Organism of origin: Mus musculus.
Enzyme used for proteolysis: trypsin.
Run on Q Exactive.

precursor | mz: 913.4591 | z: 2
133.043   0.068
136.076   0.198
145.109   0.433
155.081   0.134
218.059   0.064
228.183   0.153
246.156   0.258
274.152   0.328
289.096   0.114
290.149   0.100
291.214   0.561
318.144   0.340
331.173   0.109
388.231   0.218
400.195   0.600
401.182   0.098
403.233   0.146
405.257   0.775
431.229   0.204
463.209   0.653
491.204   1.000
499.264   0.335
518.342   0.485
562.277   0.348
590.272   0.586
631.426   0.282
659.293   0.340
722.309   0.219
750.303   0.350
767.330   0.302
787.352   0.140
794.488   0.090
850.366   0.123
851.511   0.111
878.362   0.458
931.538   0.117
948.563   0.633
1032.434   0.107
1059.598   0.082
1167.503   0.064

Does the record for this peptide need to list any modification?
Yes, modified as follows: an iTRAQ 4-plex tag on the N-terminus, carbamidomethylation on C3, carbamidomethylation on C5 and an iTRAQ 4-plex tag on K13.

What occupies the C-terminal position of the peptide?
K, that is, lysine.

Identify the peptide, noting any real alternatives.
[iTRAQ4plex]-EGC[Carbamidomethyl]VC[Carbamidomethyl]QPGYLLNK[iTRAQ4plex] 0.99

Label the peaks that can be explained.
C(cam) immonium	133.043
Y immonium	136.076
tag ion	145.109
internal PG	155.081
internal GC[Carbamidomethyl]	218.059
a1	246.156
b1	274.152
internal C[Carbamidomethyl]Q	289.096
y1	291.214
internal PGY	318.144
b2	331.173
y2-17	388.231
y2	405.257
internal PGYL	431.229
a3	463.209
b3	491.204
y3	518.342
a4	562.277
b4	590.272
y4	631.426
a5	722.309
b5	750.303
y5	794.488
a6	850.366
y6	851.511
b6	878.362
y7-17	931.538
y7	948.563
b8	1032.434
y8-17	1059.598

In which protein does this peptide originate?
Zonadhesin (Zan, O88799), residues 4781 to 4793; it is shared, with other genes numbering 1.

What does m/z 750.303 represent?
The ion b5 gives the peak at m/z 750.303; it corresponds to the first 5 residues (EGCVC), charge 1+.